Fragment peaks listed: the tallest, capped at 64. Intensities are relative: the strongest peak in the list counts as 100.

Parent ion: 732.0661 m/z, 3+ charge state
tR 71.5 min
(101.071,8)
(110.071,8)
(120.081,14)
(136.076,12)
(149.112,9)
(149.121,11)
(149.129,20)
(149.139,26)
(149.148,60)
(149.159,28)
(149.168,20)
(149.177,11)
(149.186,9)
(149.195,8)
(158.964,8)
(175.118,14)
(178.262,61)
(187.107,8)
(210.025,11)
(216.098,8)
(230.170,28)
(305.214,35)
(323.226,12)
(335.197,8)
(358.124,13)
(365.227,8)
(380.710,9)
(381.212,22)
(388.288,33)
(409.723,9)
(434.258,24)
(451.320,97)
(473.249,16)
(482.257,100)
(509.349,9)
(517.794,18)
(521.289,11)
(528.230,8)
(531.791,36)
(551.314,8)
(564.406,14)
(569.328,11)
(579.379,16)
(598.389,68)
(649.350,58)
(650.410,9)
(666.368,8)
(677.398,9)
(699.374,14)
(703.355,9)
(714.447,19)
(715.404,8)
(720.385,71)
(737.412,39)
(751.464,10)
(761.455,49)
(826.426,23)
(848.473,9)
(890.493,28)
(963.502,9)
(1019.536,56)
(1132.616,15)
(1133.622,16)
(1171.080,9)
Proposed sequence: ESQAK[+304.2071]DVIEEYFK[+304.2071], 99%
Precursor error: -2.3 ppm
Share of listed intensity explained: 40%
Bond coverage: 8 of 12
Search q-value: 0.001
Protein's organism: Mus musculus
Observed mass: 2193.176 Da
Stretches of unproven order: E1-K5
Identified fragments:
101.071: imm. Q
120.081: imm. F
136.076: imm. Y
305.214: cleaved tag
451.320: y1
473.249: b6-H2O++
482.257: b6++
531.791: b7++
598.389: y2
761.455: y3
848.473: b5
890.493: y4
963.502: b6
1019.536: y5
1132.616: y6
1133.622: y6 iso1

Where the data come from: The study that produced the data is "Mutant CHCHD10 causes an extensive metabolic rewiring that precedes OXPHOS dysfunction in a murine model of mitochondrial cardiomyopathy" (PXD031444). Biological source: Mus musculus. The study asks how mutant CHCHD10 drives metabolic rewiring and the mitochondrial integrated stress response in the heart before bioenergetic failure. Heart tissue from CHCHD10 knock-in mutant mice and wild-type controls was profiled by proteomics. Conditions of this sample: material: heart. The proteins had been digested by trypsin. Precursors were fragmented using HCD; instrument: Orbitrap Fusion Lumos.